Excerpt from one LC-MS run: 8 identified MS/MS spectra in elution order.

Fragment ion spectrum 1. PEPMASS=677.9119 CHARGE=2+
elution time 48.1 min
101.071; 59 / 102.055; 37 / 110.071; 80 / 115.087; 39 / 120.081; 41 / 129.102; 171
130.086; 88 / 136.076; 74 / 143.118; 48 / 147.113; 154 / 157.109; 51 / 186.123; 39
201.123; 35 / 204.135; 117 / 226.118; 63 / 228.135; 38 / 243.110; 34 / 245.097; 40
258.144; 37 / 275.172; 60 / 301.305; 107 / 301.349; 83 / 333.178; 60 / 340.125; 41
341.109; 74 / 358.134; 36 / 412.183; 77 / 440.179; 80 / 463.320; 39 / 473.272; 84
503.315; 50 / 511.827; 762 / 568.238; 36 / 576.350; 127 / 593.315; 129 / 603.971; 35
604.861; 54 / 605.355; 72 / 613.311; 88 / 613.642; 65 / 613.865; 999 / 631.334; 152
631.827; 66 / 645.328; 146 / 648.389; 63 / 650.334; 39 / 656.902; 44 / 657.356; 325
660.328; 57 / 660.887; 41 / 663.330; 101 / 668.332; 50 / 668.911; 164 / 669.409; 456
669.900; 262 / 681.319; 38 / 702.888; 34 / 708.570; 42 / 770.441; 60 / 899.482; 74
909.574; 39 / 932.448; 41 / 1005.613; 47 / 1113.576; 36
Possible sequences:
1. RLVRIGVLDEGK	very likely
Peak identities:
147.113	y1
204.135	y2
333.178	y3
511.827	b9^2
576.350	b10^2
604.861	b11^2
129.102	y1-H2O
130.086	y1-NH3
186.123	y2-H2O
1005.613	b9-NH3
503.315	b9-NH3^2
668.911	precursor-H2O^2
102.055	imm. E

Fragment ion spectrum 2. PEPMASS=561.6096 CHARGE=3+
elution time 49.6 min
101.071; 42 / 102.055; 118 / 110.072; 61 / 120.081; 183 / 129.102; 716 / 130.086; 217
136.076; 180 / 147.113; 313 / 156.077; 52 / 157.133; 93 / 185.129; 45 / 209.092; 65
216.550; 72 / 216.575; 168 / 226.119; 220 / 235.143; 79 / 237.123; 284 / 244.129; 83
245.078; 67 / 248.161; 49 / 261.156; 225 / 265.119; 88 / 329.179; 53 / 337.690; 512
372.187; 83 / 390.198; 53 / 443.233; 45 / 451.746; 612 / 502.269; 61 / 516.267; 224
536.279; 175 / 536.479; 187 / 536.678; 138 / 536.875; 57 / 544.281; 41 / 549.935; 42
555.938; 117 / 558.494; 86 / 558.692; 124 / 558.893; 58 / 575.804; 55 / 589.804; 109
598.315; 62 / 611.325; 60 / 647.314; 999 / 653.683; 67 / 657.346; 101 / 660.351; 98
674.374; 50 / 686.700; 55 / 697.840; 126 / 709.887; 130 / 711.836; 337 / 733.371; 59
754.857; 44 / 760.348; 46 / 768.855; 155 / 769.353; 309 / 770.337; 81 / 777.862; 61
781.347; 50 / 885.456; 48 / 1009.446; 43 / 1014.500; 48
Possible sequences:
1. FRRVDIDEFDENK	near certain
Peak identities:
147.113	y1
261.156	y2
390.198	y3
1009.446	y8
674.374	b5
337.690	b5^2
451.746	b7^2
516.267	b8^2
589.804	b9^2
647.314	b10^2
711.836	b11^2
768.855	b12^2
129.102	y1-H2O
130.086	y1-NH3
244.129	y2-NH3
372.187	y3-H2O
657.346	b5-NH3
329.179	b5-NH3^2
885.456	b7-NH3
443.233	b7-NH3^2
1014.500	b8-NH3
760.348	b12-NH3^2
555.938	precursor-NH3^3
245.078	internal DE
102.055	imm. E
120.081	imm. F

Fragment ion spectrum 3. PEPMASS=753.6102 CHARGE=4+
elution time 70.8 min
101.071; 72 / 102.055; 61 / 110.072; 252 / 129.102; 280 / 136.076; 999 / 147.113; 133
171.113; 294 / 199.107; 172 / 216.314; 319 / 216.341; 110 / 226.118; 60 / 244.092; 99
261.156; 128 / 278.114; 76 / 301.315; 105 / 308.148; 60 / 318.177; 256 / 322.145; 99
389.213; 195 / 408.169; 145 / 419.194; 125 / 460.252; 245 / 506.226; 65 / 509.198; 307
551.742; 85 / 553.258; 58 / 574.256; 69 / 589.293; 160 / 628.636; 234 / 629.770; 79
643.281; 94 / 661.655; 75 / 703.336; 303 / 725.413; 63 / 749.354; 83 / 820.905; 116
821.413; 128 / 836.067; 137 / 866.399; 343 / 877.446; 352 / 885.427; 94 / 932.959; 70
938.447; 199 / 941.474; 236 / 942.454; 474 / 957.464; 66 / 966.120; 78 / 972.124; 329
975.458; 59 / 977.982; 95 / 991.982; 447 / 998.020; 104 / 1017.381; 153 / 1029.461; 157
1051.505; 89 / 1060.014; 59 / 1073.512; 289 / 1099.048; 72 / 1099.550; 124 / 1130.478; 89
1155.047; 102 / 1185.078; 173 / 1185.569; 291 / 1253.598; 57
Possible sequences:
1. IFQAENPFDFM[+15.9949]ENISLEGKTNFFEK	very likely
Peak identities:
147.113	y1
1099.550	y9
975.458	y16^2
1155.047	y19^2
261.156	b2
389.213	b3
460.252	b4
589.293	b5
703.336	b6
129.102	y1-H2O
553.258	y4-NH3
749.354	precursor-NH3^4
101.071	imm. Q
102.055	imm. E

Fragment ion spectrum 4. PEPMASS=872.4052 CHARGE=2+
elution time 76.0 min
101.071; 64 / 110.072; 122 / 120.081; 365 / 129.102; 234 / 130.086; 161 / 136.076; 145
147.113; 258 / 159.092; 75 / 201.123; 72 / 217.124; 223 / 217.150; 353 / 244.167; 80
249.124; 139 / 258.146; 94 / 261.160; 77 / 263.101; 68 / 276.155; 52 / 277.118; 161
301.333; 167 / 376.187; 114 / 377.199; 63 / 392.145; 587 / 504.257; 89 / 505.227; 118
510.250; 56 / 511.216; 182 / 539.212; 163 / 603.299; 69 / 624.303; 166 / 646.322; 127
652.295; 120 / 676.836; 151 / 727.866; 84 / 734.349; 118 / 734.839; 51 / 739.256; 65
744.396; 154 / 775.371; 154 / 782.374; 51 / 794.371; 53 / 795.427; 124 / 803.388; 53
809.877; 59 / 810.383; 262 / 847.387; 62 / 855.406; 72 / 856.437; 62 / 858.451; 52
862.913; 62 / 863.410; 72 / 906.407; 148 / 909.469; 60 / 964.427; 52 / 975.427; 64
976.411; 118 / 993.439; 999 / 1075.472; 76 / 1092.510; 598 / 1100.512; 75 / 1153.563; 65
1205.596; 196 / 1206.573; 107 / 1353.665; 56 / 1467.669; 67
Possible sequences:
1. FEDFLVSMENNRDK	near certain
Peak identities:
147.113	y1
646.322	y5
775.371	y6
906.407	y7
993.439	y8
1092.510	y9
1205.596	y10
603.299	y10^2
676.836	y11^2
1467.669	y12
734.349	y12^2
277.118	b2
392.145	b3
539.212	b4
652.295	b5
129.102	y1-H2O
130.086	y1-NH3
975.427	y8-H2O
976.411	y8-NH3
1075.472	y9-NH3
249.124	a2
511.216	a4
624.303	a5
863.410	precursor-H2O^2
261.160	internal FL
263.101	internal DF
376.187	internal DFL
505.227	internal EDFL
120.081	imm. F

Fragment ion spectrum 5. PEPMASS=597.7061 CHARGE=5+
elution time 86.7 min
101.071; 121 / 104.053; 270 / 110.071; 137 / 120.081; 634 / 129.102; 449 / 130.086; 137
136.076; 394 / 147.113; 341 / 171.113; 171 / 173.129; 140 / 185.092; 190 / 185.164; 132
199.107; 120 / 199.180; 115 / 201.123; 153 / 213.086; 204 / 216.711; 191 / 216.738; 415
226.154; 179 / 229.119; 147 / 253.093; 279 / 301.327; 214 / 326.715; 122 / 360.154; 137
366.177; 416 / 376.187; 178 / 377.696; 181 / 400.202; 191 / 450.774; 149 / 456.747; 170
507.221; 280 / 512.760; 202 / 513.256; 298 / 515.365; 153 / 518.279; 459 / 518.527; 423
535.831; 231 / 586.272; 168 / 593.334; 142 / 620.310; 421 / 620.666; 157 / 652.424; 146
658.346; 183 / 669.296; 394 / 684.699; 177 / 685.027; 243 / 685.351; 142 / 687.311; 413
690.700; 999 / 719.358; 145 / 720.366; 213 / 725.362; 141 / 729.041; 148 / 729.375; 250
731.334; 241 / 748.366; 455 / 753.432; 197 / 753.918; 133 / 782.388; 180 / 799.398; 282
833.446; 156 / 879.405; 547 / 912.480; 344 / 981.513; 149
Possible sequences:
1. DHLYGTLDPNTREWTDGLFTHVLRK	near certain
Peak identities:
147.113	y1
515.365	y4
652.424	y5
326.715	y5^2
450.774	y7^2
535.831	y9^2
593.334	y10^2
658.346	y16^3
690.700	y17^3
729.041	y18^3
253.093	b2
366.177	b3
687.311	b6
129.102	y1-H2O
130.086	y1-NH3
669.296	b6-H2O
782.388	b7-H2O
110.071	imm. H
120.081	imm. F
136.076	imm. Y
729.375	y18^3 M+1

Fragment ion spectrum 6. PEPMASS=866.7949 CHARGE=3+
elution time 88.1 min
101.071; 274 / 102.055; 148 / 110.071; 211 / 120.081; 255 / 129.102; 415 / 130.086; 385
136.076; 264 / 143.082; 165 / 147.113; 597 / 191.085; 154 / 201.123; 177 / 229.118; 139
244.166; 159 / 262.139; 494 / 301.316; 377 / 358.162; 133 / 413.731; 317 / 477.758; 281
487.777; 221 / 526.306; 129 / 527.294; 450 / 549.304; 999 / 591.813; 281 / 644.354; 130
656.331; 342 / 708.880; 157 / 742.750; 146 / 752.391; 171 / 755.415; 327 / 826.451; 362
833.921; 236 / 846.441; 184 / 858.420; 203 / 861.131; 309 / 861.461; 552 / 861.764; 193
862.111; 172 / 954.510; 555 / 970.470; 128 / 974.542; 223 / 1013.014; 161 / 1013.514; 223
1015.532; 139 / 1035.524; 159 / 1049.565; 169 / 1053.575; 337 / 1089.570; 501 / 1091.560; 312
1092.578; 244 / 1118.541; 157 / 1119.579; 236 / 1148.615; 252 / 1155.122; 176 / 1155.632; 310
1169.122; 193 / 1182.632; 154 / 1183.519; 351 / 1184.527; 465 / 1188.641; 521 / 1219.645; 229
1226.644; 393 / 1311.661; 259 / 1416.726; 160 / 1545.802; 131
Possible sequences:
1. RLQQTQAQVEEVVDIMRVNVDK	near certain
Peak identities:
147.113	y1
262.139	y2
861.461	y7
974.542	y8
487.777	y8^2
1089.570	y9
1188.641	y10
644.354	y11^2
708.880	y12^2
1545.802	y13
526.306	b4
755.415	b6
826.451	b7
413.731	b7^2
954.510	b8
477.758	b8^2
1053.575	b9
527.294	b9^2
1182.632	b10
591.813	b10^2
1311.661	b11
656.331	b11^2
1013.014	b17^2
1119.579	b19^2
1169.122	b20^2
1226.644	b21^2
129.102	y1-H2O
130.086	y1-NH3
201.123	internal VE-CO
229.118	internal VE
358.162	internal VEE
101.071	imm. Q
102.055	imm. E
1013.514	b17^2 M+1

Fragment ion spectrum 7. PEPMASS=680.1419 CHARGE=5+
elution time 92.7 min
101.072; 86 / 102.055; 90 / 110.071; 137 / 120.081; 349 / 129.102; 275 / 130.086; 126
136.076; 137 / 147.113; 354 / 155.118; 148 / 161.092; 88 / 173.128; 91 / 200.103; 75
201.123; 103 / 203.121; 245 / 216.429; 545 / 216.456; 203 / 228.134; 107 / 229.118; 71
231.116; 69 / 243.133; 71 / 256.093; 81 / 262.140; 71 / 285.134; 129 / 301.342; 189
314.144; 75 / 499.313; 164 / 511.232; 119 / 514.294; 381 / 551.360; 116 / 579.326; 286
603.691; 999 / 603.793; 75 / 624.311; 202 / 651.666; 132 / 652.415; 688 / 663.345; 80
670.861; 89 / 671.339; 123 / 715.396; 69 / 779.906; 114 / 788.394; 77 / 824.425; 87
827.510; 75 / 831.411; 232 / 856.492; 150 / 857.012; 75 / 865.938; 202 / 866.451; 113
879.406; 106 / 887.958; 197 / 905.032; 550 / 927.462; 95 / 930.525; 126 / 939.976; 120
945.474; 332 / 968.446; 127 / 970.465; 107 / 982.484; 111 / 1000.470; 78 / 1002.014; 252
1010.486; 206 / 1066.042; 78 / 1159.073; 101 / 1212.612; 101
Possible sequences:
1. HFPELADSAINAQLDLCEDEDVSIRRQAIK	very likely
Peak identities:
147.113	y1
715.396	y12^2
779.906	y13^2
831.411	y14^2
887.958	y15^2
945.474	y16^2
1002.014	y17^2
1066.042	y18^2
285.134	b2
511.232	b4
624.311	b5
968.446	b9
129.102	y1-H2O
130.086	y1-NH3
879.406	b8-H2O
314.144	internal NAQ
101.072	imm. Q
102.055	imm. E
110.071	imm. H
120.081	imm. F

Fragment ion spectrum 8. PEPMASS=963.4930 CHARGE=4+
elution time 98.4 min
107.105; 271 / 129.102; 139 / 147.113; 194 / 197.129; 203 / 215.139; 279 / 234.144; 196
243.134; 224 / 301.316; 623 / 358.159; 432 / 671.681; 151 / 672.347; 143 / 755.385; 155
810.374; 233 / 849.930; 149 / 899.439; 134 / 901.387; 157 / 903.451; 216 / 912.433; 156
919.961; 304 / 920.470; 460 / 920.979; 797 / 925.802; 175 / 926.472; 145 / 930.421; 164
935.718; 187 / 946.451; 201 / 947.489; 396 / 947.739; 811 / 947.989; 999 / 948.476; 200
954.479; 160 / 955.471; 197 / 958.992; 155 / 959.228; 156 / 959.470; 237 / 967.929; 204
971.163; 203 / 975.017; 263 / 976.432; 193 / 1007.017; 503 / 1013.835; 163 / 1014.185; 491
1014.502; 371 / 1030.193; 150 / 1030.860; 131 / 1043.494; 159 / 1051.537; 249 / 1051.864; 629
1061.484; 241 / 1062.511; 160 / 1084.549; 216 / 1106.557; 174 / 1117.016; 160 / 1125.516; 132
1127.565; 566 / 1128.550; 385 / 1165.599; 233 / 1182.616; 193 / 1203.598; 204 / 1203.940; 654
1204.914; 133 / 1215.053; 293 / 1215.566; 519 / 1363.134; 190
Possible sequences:
1. LEDLEVIQHRFESLEPEM[+15.9949]NNQASRVAVVNQIAR	very likely
Peak identities:
1007.017	y18^2
671.681	y18^3
971.163	y25^3
1013.835	y26^3
1051.537	y27^3
1084.549	y28^3
1127.565	y29^3
1203.598	y31^3
243.134	b2
358.159	b3
755.385	b12^2
919.961	b15^2
975.017	y18-CH4SO^2
959.470	b16-H2O^2
215.139	a2
947.489	precursor-CH4SO^4
958.992	precursor-H2O^4
959.228	precursor-NH3^4
920.470	b15^2 M+1
920.979	b15^2 M+2
947.739	precursor-CH4SO^4 M+1
947.989	precursor-CH4SO^4 M+2
1051.864	y27^3 M+1
1203.940	y31^3 M+1

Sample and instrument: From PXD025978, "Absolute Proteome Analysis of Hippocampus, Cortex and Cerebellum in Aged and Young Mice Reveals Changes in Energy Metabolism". Derived from Mus musculus. Sample details: strain: C57BL/10J; extract: SDS lysate, MED FASP LysC and trypsin digest. The peptides come from proteins digested with trypsin. Tandem mass spectra were obtained on Q Exactive HF by means of HCD fragmentation.